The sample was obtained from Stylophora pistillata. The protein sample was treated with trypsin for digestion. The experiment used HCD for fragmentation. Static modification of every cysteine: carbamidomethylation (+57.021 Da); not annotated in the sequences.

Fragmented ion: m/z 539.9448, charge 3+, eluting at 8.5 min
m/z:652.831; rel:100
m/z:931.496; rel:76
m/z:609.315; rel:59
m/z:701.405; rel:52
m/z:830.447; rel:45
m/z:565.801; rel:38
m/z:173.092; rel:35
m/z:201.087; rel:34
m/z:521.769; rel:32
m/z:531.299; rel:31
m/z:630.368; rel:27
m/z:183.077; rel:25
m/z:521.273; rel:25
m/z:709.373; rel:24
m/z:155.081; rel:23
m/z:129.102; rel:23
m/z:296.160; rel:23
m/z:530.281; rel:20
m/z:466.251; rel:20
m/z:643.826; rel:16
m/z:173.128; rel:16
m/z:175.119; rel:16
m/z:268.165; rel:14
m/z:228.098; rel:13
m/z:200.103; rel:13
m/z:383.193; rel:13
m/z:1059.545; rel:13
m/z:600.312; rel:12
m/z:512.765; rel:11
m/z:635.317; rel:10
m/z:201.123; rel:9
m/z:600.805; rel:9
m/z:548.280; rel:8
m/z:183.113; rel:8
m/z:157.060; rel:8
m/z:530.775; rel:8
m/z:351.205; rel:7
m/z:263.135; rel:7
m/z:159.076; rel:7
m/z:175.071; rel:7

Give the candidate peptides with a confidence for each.
EALSSAQTEAVNNKR, probability 99%

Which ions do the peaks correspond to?
175.119 → y1 +R
531.299 → y4 +NNK
630.368 → y5 +V
701.405 → y6 +A
351.205 → y6(2+)
830.447 → y7 +E
931.496 → y8 +T
466.251 → y8(2+)
1059.545 → y9 +Q
530.281 → y9(2+)
565.801 → y10(2+) +A
609.315 → y11(2+) +S
652.831 → y12(2+) +S
709.373 → y13(2+) +L
201.087 → b2 +EA
521.273 → y9-H2O(2+)
521.769 → y9-NH3(2+)
600.312 → y11-H2O(2+)
600.805 → y11-NH3(2+)
643.826 → y12-H2O(2+)
183.077 → b2-H2O
296.160 → b3-H2O
383.193 → b4-H2O
173.092 → a2
157.060 → internal-SS-H2O
159.076 → internal-SA
173.128 → internal-LS-CO
175.071 → internal-SS
183.113 → internal-LS-H2O
200.103 → internal-AQ
201.123 → internal-LS

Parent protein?
Uncharacterized protein (AWC38_SpisGene1473, A0A2B4SXP7), residues 271 to 285 (shared; other genes: 1).

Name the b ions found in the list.
b2.

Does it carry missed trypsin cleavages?
Number missed: 1, directly after K14.